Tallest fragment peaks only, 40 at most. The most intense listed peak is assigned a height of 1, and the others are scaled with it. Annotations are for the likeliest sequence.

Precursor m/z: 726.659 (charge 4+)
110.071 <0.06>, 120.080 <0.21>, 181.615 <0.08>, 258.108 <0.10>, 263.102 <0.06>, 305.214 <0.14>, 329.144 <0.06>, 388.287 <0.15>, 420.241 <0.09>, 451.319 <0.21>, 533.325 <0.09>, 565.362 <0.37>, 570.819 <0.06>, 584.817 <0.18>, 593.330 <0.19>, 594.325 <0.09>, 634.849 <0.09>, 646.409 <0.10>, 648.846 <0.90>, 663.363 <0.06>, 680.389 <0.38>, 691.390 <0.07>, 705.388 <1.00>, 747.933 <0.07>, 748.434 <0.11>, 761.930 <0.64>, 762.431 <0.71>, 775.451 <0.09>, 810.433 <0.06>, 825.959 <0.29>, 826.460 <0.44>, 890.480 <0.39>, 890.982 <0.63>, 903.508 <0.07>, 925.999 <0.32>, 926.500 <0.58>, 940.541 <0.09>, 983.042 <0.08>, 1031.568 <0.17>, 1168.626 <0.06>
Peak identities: b9++ = 705.388, b8++ = 648.846, b10++ isotope = 762.431, b10++ = 761.930, b12++ isotope = 890.982, b13++ isotope = 926.500, b11++ isotope = 826.460, b12++ = 890.480, y3+ = 680.389, y2+ = 565.362, b13++ = 925.999, b11++ = 825.959, imm F = 120.080, y1+ = 451.319, b7++ = 584.817, b6+ = 1031.568, cleaved tag = 305.214, y10++ isotope = 748.434, internal EQ = 258.108, b3+ = 646.409, b4+ = 775.451, b1+ = 420.241, b2+ = 533.325, y5+ = 940.541, y9++ = 691.390, b5+ = 903.508, y10++ = 747.933, y3-NH3+ = 663.363, internal QEA = 329.144, internal FD = 263.102, imm H = 110.071, y4-NH3+ = 810.433, b7+ = 1168.626
Sequence: [+304.2071]-DLLEQQHQLIQEALIFDNK[+304.2071] (0.99)
Mods: a TMTpro tag on the N-terminus and a TMTpro tag on K19
Backbone bonds with an ion: 17 of 18
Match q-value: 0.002
Specificity: one end was not made by the enzyme
Order not fixed by the main ion series: I15-F16

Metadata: The analysed material came from Homo sapiens. The study asks how inhibition of Aurora kinase B with barasertib changes protein phosphorylation in wild-type and Cdh1 mutant RPE1 cells. Conditions were multiplexed with TMT16 labelling, and phosphopeptides were enriched and analysed; both runs hold the pooled labelled mix. Sample conditions: strain: RPE1; material: cells; tmt mix: wild type and Cdh1 mutant, barasertib and untreated. Proteins were subjected to digestion with trypsin. These are HCD spectra acquired on Orbitrap Eclipse.